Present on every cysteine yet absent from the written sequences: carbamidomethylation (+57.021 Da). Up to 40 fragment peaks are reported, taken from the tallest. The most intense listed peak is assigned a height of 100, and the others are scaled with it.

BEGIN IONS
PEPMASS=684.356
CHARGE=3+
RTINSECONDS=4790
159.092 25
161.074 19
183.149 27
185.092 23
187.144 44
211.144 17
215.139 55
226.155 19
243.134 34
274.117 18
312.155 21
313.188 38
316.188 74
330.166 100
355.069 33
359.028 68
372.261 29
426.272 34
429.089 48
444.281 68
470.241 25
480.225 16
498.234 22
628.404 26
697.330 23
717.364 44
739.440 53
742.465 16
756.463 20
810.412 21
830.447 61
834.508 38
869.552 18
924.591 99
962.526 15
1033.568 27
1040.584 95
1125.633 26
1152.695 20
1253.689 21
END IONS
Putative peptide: EYSVSAGFGIPIINSINNR
Estimated confidence: about even
Measured neutral mass: 2050.046 Da
Annotation:
- 717.364: y(6)
- 830.447: y(7)
- 1040.584: y(9)

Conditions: The material is from Segatella baroniae B14. Sample details: strain: B14; material: cells; medium: M2-B. The proteins were cleaved with trypsin. Mass spectrometer: Q Exactive HF. Fragmentation method: HCD.